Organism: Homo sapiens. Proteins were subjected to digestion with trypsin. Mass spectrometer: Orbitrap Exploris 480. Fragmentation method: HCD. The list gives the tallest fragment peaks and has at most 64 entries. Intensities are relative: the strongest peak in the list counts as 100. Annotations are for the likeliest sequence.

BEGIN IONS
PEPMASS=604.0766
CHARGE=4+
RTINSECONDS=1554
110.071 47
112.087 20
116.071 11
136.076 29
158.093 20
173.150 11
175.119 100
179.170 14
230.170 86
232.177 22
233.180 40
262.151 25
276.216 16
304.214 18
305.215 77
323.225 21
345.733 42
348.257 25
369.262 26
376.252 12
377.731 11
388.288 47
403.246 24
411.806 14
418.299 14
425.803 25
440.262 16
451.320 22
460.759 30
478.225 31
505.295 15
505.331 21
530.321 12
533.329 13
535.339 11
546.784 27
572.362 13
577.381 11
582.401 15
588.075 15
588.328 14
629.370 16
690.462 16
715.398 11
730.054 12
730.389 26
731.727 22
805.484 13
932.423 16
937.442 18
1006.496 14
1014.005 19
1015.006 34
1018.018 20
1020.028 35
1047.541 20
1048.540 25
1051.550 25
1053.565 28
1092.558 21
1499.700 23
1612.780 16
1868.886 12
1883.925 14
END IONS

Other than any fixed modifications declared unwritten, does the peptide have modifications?
Yes. The peptide carries the following: a TMTpro tag on the N-terminus, a TMTpro tag on K1, oxidation on M10 and a TMTpro tag on K11.

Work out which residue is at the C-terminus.
Residue: arginine (R).

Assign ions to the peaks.
y_1 +R: 175.119
y_2++ +K(tmtpro): 304.214
y_3++ +M(ox): 377.731
b_1++ +(tmtpro)-K(tmtpro): 369.262
b_2++ +I: 425.803
b_5++ +YED: 629.370
b_7++ +GD: 715.398
y_1-NH3: 158.093
y_3-CH4SO: 690.462
y_3-CH4SO++: 345.733
y_4-CH4SO: 805.484
y_7-CH4SO: 1092.558
y_10-CH4SO: 1499.700
y_11-CH4SO: 1612.780
prec-CH4SO++++: 588.075
immonium R-NH3: 112.087
immonium Y: 136.076
whole tag: 305.215
prec-CH4SO++++ isotope: 588.328

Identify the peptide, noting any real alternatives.
(tmtpro)-K(tmtpro)IYEDGDDDM(ox)K(tmtpro)R
Match confidence: 99%
Close rivals: -